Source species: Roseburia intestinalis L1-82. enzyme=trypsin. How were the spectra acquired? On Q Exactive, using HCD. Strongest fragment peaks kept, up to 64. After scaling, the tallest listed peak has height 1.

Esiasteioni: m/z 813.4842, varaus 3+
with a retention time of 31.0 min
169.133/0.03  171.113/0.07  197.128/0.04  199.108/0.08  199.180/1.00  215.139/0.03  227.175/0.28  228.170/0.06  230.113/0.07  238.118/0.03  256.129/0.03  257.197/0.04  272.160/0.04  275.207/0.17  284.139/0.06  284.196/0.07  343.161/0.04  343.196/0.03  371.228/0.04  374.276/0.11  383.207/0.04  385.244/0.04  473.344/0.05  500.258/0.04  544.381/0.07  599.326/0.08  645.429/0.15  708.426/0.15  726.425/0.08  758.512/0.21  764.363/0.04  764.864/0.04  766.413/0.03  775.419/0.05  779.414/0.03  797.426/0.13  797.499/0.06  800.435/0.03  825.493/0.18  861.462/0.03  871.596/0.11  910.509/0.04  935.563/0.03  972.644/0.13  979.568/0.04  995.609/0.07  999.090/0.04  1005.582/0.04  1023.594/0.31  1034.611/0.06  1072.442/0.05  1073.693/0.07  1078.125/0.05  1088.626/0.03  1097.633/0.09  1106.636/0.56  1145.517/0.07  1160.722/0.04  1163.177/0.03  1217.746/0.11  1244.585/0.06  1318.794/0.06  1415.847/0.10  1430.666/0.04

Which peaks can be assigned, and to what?
199.180 = a2 | 1106.636 = y22^2+ | 1023.594 = b10 | 227.175 = b2 | 758.512 = y7 | 825.493 = b8 | 275.207 = y2 | 708.426 = y14^2+ | 645.429 = y6 | 972.644 = y9 | 374.276 = y3 | 1217.746 = y12 | 871.596 = y8 | 1415.847 = y14 | 1097.633 = y22-H2O^2+ | 726.425 = b7 | 199.108 = int(PT) | 544.381 = y5 | 171.113 = int(IG) | 1073.693 = y10 | 284.196 = b3 | 228.170 = int(VK) | 1034.611 = y20^2+ | 797.499 = a8 | 1318.794 = y13 | 1078.125 = y21^2+ | 473.344 = y4 | 775.419 = b16-H2O^2+ | 197.128 = int(VP) | 1005.582 = b10-H2O | 1160.722 = y11 | 999.090 = y19^2+ | 371.228 = b4 | 272.160 = int(TAV) | 343.161 = int(PTGS) | 257.197 = y2-H2O | 385.244 = int(LTAV) | 1163.177 = y23^2+ | 215.139 = int(TI) | 238.118 = int(PTG-H2O) | 256.129 = int(PTG) | 169.133 = int(VP-CO)

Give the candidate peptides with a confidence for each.
LIGSAQRVPTPTGSTTILTAVVKK 99%